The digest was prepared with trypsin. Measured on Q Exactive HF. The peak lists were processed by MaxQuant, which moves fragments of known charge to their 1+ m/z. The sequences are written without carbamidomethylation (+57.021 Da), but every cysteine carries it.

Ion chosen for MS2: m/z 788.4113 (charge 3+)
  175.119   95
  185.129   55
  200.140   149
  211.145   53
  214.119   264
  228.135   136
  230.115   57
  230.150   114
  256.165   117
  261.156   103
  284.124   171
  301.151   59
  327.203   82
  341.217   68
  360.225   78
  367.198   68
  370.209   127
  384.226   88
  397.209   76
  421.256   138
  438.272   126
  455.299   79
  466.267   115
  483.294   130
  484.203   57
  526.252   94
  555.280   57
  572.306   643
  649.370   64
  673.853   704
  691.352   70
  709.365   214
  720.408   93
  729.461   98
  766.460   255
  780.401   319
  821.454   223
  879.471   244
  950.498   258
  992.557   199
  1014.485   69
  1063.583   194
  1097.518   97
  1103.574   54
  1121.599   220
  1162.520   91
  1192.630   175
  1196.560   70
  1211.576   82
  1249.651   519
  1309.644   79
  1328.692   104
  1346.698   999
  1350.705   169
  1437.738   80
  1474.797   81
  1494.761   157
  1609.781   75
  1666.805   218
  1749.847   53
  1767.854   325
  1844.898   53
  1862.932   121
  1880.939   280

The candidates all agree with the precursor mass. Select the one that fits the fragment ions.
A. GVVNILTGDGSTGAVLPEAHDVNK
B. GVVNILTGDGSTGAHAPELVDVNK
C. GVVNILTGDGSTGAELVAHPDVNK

Option C, GVVNILTGDGSTGAELVAHPDVNK. Series b and y, matched ions: 15 for A, 15 for B and 20 for C.

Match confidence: almost certain, 99%
Identified fragments: 200.140 NI-CO internal; 214.119 VN internal; 228.135 NI internal; 230.115 TGA internal; 256.165 b3; 261.156 y2; 327.203 VNI internal; 341.217 NIL internal; 360.225 y3; 370.209 b4; 421.256 LVAH internal; 455.299 a5; 466.267 b5-NH3; 483.294 b5; 555.280 y5-NH3; 572.306 y5; 691.352 y6-H2O; 709.365 y6; 780.401 y7; 879.471 y8; 992.557 y9; 1121.599 y10; 1192.630 y11; 1249.651 y12; 1350.705 y13; 1437.738 y14; 1494.761 y15; 1609.781 y16; 1666.805 y17; 1749.847 y18-H2O; 1767.854 y18; 1862.932 y19-H2O; 1880.939 y19